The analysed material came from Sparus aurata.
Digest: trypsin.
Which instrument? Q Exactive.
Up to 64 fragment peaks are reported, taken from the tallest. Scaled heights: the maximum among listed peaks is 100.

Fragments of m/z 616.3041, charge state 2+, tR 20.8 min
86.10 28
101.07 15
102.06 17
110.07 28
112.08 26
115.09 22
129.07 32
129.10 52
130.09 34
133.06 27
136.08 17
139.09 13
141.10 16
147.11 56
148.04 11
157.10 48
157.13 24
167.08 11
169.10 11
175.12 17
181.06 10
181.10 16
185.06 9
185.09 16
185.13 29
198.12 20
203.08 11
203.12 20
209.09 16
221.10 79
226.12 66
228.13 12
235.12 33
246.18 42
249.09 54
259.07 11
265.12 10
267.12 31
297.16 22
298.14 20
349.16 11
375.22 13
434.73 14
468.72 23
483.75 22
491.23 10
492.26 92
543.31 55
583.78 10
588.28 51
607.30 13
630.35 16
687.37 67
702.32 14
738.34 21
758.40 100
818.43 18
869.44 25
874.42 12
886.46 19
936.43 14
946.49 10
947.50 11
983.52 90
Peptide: M(ox)TPQAGSPAEVK
Conf.: 0.99
Modifications: oxidation on M1
Formula: C51H86N14O19S
Error: +1.8 ppm
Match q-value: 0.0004
From protein: Cordon-bleu WH2 repeat protein like 1 (COBLL1, A0A671XJD6)
Residues: 816-827
Organism: Sparus aurata
Residues whose order the peaks leave open: M1-T2, P8-A9
Interpreted peaks:
86.10 28 unknown
101.07 15 imm. Q
102.06 17 imm. E
110.07 28 unknown
112.08 26 unknown
115.09 22 unknown
129.07 32 AG internal
129.10 52 y1-18
130.09 34 y1-17
133.06 27 unknown
136.08 17 unknown
139.09 13 unknown
141.10 16 PA-28 internal
147.11 56 y1
148.04 11 unknown
157.10 48 unknown
157.13 24 unknown
167.08 11 unknown
169.10 11 PA internal
175.12 17 unknown
181.06 10 unknown
181.10 16 unknown
185.06 9 unknown
185.09 16 b2-64
185.13 29 unknown
198.12 20 PQ-28 internal
203.08 11 unknown
203.12 20 unknown
209.09 16 unknown
221.10 79 a2
226.12 66 PQ internal
228.13 12 unknown
235.12 33 unknown
246.18 42 y2
249.09 54 b2
259.07 11 unknown
265.12 10 unknown
267.12 31 unknown
297.16 22 PQA internal
298.14 20 PAE internal
349.16 11 unknown
375.22 13 y3
434.73 14 y9-18(2+)
468.72 23 unknown
483.75 22 y10-17(2+)
491.23 10 unknown
492.26 92 y10(2+)
543.31 55 y5
583.78 10 unknown
588.28 51 unknown
607.30 13 p-18(2+)
630.35 16 y6
687.37 67 y7
702.32 14 unknown
738.34 21 unknown
758.40 100 y8
818.43 18 unknown
869.44 25 y9-17
874.42 12 unknown
886.46 19 y9
936.43 14 unknown
946.49 10 unknown
947.50 11 unknown
983.52 90 y10